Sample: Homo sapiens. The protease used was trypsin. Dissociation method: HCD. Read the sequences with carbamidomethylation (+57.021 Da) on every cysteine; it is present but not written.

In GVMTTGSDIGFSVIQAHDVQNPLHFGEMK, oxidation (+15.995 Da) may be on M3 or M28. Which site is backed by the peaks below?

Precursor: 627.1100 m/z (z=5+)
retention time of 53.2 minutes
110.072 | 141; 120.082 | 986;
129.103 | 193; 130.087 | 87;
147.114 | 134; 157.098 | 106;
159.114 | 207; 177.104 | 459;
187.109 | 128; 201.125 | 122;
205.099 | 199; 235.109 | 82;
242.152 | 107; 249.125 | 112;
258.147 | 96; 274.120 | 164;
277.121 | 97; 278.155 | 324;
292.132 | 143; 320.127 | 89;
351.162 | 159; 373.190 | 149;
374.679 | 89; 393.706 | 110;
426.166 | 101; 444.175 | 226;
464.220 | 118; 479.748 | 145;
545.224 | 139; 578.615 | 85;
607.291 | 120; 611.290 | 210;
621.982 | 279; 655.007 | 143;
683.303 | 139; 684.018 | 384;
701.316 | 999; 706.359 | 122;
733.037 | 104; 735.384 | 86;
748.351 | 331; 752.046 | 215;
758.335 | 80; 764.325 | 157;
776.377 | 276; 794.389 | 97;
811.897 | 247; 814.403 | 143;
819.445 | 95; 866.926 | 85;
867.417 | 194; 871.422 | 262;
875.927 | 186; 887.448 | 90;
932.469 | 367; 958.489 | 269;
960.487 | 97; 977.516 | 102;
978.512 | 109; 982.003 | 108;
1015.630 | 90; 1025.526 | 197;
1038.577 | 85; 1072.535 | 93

The answer is M3, corresponding to GVM[Oxidation]TTGSDIGFSVIQAHDVQNPLHFGEMK. Checked against y18(3+) at 684.018, y6 at 748.351 and y16(2+) at 932.469: M3 fits, no fit for M28.

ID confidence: 99%
Assignments: 701.316 is b8-64 | 120.082 is imm(F) | 177.104 is int GF-28 | 684.018 is y18(3+) | 932.469 is y16(2+) | 748.351 is y6 | 278.155 is y2 | 621.982 is y16(3+) | 776.377 is y13(2+) | 958.489 is y8 | 871.422 is b10-64 | 811.897 is y14(2+) | 752.046 is y20(3+) | 611.290 is y5 | 159.114 is int SV-28 | 205.099 is int GF | 1025.526 is y18(2+) | 867.417 is y15-17(2+) | 129.103 is a2 | 875.927 is y15(2+) | 274.120 is int GFS-18 | 479.748 is y8(2+) | 292.132 is int GFS | 814.403 is b9-64 | 655.007 is y17(3+) | 110.072 is imm(H) | 147.114 is y1 | 187.109 is int SV | 464.220 is y4 | 982.003 is y17(2+) | 242.152 is int IQ | 157.098 is b2 | 733.037 is y19(3+) | 1072.535 is y9 | 374.679 is y6(2+) | 130.087 is y1-17 | 866.926 is y15-18(2+) | 235.109 is int FS